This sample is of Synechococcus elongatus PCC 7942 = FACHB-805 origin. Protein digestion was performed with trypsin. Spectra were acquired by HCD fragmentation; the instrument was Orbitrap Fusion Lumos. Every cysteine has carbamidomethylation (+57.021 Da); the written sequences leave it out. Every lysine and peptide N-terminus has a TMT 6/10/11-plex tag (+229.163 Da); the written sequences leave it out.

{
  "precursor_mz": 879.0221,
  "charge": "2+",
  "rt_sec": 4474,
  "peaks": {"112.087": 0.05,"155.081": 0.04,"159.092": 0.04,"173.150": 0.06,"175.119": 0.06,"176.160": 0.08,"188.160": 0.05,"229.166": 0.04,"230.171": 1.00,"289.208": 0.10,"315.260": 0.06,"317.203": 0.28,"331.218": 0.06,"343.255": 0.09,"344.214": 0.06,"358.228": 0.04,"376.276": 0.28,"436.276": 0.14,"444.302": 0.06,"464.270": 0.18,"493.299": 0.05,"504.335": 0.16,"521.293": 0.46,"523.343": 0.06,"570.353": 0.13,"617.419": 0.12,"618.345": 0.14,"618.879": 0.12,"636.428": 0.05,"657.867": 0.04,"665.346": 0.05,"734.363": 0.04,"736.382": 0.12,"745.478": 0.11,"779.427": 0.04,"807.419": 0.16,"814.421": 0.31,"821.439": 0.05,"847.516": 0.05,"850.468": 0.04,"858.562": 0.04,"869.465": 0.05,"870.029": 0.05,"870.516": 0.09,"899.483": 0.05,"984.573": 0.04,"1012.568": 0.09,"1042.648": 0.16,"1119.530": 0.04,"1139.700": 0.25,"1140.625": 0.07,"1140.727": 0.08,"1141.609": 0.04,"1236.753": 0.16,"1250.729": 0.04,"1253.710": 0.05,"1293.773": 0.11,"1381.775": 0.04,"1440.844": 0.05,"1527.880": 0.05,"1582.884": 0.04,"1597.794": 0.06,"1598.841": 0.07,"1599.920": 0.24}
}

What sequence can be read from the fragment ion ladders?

Charge 2+ and m/z 879.0221 put the neutral mass of the precursor at 1756.030 Da.

y ions: C-terminus first, starting mass water plus a proton (19.018):
y1 376.276: +357.258 = K(+229.16)
y2 504.335: +128.059 = Q
y3 617.419: +113.084 = L/I
y4 745.478: +128.059 = Q
y5 858.562: +113.084 = L/I
y7 1042.648: +184.086 = perhaps P + S (order unknown)
y8 1139.700: +97.052 = P
y9 1236.753: +97.053 = P
y10 1293.773: +57.020 = G
y11 1440.844: +147.071 = F
How far from the last y ion to MH+? 316.19 = S with the terminal +229.16

b ladder as read from the N-terminus, with a proton (1.007) as the base:
b1 317.203: +316.196 = S with the terminal +229.16
b2 464.270: +147.067 = F
b3 521.293: +57.023 = G
b4 618.345: +97.052 = P
b(n) 899.483: +281.138 = a gap (residues unknown)
b(n) 1012.568: +113.085 = L/I
b(n) 1140.625: +128.057 = Q
b(n) 1253.710: +113.085 = L/I
b(n) 1381.775: +128.065 = Q
From the end of the b ladder to the whole peptide (MH+, less water): 357.25 = K(+229.16)

These steps get as far as SFGPP{184.086}LQLQK, leaving the gaps open. L = Leu or Ile.

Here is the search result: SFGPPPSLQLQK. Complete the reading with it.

184.086 Da is PS, whose residues add up to 184.085.
Peptide mass: 1756.029 Da (calculated).

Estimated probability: 99%
Peak identities: 376.276 = y1 | 504.335 = y2 | 617.419 = y3 | 745.478 = y4 | 858.562 = y5 | 1042.648 = y7 | 1139.700 = y8 | 570.353 = y8++ | 1236.753 = y9 | 618.879 = y9++ | 1293.773 = y10 | 1440.844 = y11 | 317.203 = b1 | 464.270 = b2 | 521.293 = b3 | 618.345 = b4 | 899.483 = b7 | 1012.568 = b8 | 1140.625 = b9 | 1253.710 = b10 | 1381.775 = b11 | 289.208 = a1 | 436.276 = a2 | 493.299 = a3 | 984.573 = a8 | 870.516 = p-NH3++ | 155.081 = GP internal | 230.171 = cleaved tag